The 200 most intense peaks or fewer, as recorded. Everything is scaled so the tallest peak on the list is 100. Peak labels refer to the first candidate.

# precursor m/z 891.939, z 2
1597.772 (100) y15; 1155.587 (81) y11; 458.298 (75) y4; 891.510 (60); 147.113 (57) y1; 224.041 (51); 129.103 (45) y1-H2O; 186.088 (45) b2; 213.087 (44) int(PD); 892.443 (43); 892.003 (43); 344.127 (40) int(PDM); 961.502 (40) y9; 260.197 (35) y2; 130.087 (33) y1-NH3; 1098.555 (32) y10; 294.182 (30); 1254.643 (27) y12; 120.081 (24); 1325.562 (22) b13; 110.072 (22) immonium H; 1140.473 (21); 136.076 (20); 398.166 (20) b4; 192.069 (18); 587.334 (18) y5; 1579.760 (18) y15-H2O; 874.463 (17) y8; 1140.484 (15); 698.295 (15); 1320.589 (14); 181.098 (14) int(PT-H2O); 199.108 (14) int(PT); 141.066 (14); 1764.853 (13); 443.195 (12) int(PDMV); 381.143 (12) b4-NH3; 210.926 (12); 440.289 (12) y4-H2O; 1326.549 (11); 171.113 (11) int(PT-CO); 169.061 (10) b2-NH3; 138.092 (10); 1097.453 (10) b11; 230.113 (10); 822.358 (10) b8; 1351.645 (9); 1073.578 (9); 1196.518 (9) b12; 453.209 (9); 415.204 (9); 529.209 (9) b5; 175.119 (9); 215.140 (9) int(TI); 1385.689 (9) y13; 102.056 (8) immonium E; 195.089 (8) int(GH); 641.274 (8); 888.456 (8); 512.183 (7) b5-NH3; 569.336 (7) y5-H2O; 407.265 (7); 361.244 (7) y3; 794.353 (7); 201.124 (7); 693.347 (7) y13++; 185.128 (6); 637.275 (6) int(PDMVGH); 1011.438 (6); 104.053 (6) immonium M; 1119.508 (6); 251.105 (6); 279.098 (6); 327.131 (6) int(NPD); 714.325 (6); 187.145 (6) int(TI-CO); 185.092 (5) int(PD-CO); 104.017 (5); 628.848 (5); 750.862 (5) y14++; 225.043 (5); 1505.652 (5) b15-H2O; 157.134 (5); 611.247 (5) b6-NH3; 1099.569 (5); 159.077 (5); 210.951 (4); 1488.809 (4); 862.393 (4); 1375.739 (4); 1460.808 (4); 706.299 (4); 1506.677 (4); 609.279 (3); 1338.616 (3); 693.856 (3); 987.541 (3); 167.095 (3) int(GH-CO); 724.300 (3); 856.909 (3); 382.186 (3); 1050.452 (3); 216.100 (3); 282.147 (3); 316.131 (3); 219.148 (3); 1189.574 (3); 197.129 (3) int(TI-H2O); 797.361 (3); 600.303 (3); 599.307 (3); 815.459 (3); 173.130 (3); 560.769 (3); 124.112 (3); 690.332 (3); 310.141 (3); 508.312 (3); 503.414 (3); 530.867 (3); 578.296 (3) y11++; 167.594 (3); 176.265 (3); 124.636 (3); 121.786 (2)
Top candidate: ANPDMVGHSGMVEPTIK
Chance of being right: 90%
Mods: none
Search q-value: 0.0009
Neutral mass: 1781.863 Da

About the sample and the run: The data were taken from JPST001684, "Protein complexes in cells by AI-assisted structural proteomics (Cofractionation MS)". The origin of the sample is Bacillus subtilis subsp. subtilis str. 168. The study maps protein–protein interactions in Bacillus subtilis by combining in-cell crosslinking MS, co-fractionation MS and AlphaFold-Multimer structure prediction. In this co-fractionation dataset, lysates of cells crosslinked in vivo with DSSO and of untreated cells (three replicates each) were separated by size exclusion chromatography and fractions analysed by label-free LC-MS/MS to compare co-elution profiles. The sample: strain: 168. Proteins were proteolysed with trypsin. Which instrument? Q Exactive.